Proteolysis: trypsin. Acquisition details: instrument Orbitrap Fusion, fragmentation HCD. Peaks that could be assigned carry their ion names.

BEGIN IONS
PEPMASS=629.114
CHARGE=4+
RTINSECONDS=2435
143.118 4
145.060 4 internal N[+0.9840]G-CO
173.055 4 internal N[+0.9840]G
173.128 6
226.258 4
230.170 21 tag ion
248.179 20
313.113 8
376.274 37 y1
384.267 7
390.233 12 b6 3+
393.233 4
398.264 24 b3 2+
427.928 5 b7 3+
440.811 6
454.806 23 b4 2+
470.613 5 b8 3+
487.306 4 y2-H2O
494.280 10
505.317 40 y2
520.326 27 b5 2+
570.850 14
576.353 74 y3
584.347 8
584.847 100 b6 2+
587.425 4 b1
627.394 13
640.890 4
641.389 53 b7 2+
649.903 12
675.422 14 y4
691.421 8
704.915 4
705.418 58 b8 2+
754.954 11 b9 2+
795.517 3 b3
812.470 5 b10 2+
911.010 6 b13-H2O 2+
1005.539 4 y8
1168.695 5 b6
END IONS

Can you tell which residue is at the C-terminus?
Lysine (K)

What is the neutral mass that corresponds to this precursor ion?
Multiplying (m/z − 1.00728) by 4 gives a neutral mass of 2512.427 Da.

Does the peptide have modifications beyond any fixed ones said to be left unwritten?
Yes, the following: a TMT 6/10/11-plex tag on the N-terminus, a TMT 6/10/11-plex tag on K1, deamidation on N10 and a TMT 6/10/11-plex tag on K17.

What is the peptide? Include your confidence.
* [+229.1629]-K[+229.1629]AHLMEIQVN[+0.9840]GGTVAEK[+229.1629] | 0.98

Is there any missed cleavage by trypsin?
It contains 1, located after K1.

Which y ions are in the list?
y1, y2, y3, y4 and y8.